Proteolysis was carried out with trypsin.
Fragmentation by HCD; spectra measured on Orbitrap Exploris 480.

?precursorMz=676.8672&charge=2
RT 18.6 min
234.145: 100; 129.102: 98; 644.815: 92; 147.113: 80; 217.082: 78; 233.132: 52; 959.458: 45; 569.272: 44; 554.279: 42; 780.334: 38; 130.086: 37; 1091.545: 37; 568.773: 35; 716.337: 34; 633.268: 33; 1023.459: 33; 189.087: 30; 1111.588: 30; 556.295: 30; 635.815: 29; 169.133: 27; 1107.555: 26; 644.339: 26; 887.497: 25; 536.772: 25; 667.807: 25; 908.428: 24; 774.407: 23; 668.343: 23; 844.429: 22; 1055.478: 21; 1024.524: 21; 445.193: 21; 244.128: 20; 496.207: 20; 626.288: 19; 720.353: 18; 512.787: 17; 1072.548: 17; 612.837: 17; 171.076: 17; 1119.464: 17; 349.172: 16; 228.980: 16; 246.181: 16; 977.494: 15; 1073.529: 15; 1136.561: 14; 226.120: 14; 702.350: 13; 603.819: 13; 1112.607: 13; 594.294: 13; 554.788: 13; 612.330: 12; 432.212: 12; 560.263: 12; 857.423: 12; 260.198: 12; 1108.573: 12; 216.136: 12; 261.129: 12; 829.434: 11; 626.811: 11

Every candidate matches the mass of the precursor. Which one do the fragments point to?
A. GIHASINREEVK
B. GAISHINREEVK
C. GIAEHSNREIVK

Option: B; peptide: GAISHINREEVK. Matched b and y ions by option: 7 for A, 11 for B and 7 for C.

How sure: confident, 99%
Annotated peaks: y1-H2O at 129.102, y1-NH3 at 130.086, y1 at 147.113, y2 at 246.181, y8++ at 512.787, b10++ at 554.279, y9++ at 556.295, b11++ at 603.819, y10++ at 612.837, y6 at 774.407, y7 at 887.497, b10 at 1107.555, y9 at 1111.588